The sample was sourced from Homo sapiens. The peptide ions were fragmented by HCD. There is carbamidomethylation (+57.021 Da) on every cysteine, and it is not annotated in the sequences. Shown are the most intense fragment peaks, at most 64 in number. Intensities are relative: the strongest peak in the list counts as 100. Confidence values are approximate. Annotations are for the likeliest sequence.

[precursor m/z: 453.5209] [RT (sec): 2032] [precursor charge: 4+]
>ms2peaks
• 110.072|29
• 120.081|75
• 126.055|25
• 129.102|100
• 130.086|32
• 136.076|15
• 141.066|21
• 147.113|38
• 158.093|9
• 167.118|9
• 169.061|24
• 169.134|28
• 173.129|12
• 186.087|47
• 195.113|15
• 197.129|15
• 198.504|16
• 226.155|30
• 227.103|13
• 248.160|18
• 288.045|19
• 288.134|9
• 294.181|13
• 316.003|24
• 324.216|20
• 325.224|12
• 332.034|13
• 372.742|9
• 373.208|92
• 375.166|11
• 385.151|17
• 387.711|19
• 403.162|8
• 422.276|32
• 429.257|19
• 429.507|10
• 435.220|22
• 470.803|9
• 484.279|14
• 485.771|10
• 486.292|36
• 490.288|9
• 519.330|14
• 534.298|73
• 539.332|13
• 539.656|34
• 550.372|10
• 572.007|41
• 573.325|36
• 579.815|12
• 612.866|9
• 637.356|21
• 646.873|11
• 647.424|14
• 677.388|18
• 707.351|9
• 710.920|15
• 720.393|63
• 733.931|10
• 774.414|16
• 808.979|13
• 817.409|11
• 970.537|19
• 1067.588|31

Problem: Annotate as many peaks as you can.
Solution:
147.113: y1 +K
248.160: y2 +T
490.288: y4 +EI
637.356: y5 +F
774.414: y6 +H
387.711: y6^2+
970.537: y8 +PV
485.771: y8^2+
1067.588: y9 +P
534.298: y9^2+
646.873: y11^2+ +PK
710.920: y12^2+ +K
808.979: y14^2+ +PV
539.656: y14^3+
572.007: y15^3+ +P
429.257: y15^4+
195.113: b2 +PP
519.330: b5 +PVK
372.742: b7^2+ +PK
484.279: b13^3+
129.102: y1-18
130.086: y1-17
167.118: a2
294.181: int PPV
325.224: int PVK
422.276: int PPVK
550.372: int PVKPK
647.424: int PPVKPK
707.351: int PPVHFE
110.072: imm H
120.081: imm F
429.507: y15^4+ isotope

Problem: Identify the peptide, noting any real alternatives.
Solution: {"PPPVKPKPPVHFEITK": "firm"}